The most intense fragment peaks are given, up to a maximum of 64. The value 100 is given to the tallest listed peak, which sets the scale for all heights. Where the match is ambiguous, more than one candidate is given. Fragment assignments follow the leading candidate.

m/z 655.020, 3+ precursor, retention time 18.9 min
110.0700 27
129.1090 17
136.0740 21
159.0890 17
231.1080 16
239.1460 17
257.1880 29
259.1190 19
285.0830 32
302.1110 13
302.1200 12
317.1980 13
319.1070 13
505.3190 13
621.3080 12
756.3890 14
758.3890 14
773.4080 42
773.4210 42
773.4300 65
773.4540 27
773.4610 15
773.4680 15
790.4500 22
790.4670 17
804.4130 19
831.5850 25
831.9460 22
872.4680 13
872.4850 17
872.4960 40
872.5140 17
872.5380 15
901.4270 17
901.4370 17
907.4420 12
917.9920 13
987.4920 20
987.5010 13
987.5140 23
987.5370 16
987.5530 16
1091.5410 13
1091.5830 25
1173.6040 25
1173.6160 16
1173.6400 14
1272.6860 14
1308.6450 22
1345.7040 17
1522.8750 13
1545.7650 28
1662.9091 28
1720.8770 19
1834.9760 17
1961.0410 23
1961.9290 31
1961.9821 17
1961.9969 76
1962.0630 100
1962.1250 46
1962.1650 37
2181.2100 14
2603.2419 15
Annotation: 773.4300 y7+; 872.4960 y8+; 987.5140 y9+; 1173.6040 y10+; 1272.6860 y11+; 804.4130 y14++; 1720.8770 y15+; 1834.9760 y16+; 917.9920 y16++; 790.4500 b7+; 1091.5410 b9+; 756.3890 y7-NH3+; 773.4210 b7-NH3+; 159.0890 W immonium
Leading candidate: KNISFTVWDVGGQDKIR
Estimated probability: 99%
Mods: none | Formula: C88H139N25O26 | Monoisotopic mass: 1962.0323 Da | Intensity explained: 23% | Backbone bonds with an ion: 8 of 16 | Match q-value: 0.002 | Precursor neutral mass: 1962.038 Da | Stretches of unproven order: S4-T6, G11-R17

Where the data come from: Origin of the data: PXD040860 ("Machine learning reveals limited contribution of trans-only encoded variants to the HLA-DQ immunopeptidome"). Source species: Homo sapiens. Conditions of this sample: run type: fraction series; strain: IHW09060; material: HLA-homozygous B lymphoblastoid cells; medium: RPMI with 15% fetal bovine serum and sodium pyruvate; extract: HLA-DQ-bound peptides (SPVL3 antibody affinity eluate); fraction: RP-HPLC fraction 22. Enzyme: none (no digestion step). Measured on TripleTOF 5600.